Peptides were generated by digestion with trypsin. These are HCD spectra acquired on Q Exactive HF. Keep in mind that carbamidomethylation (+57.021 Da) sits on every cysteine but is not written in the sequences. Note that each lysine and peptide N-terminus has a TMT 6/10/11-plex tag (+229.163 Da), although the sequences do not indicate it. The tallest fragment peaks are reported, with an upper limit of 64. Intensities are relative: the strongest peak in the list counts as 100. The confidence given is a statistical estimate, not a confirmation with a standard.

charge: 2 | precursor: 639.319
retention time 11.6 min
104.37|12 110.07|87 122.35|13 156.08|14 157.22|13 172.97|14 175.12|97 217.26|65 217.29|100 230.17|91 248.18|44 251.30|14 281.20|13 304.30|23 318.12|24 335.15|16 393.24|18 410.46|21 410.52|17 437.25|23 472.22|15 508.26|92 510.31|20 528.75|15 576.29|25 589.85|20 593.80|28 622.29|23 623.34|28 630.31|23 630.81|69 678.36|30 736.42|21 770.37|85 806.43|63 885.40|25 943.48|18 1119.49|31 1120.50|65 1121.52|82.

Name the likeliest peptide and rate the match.
- YDAVQHCR | near certain

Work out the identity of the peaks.
y1 (175.12), b2 (508.26), cleaved tag (230.17), imm H (110.07), y6 (770.37), precursor-17(2+) (630.81), b5 (806.43), b4 (678.36), y7 (885.40), y2-17 (318.12), precursor-18(2+) (630.31), b1 (393.24), b6 (943.48), y2 (335.15)

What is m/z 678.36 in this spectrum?
Peak at m/z 678.36, assigned b4: the first 4 residues (YDAV), charge 1+.

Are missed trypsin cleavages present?
There are none.

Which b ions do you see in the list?
b1, b2, b4, b5 and b6.